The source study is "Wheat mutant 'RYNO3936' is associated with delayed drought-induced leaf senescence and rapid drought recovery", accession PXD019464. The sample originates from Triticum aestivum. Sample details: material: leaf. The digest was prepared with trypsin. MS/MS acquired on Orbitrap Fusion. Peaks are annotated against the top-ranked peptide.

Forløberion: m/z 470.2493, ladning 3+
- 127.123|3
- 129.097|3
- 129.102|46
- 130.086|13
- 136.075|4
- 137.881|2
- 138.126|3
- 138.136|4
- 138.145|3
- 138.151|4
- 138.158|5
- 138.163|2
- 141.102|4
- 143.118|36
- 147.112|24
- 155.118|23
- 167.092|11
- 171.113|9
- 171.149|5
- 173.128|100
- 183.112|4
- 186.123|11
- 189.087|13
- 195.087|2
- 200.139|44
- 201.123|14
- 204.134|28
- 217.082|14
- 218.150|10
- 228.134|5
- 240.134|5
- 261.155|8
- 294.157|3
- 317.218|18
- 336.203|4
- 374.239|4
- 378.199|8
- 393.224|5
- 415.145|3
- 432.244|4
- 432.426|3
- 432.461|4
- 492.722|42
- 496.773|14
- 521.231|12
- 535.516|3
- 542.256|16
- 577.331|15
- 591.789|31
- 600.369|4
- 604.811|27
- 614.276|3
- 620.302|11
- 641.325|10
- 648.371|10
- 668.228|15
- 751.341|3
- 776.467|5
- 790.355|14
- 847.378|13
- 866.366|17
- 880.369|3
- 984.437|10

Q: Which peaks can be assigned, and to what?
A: y1 +K (147.112), y2 +A (218.150), y3 +V (317.218), y5 +PY (577.331), y6 +A (648.371), y7 +K (776.467), y9^2 +SE (496.773), y11^2 +SE (604.811), b2 +SL (201.123), y1-H2O (129.102), y1-NH3 (130.086), y2-H2O (200.139), b2-H2O (183.112), a2 (173.128), immonium Y (136.075)

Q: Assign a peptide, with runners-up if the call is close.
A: SLSESEKAPYVAK
Certainty: very strong

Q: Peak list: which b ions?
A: b2.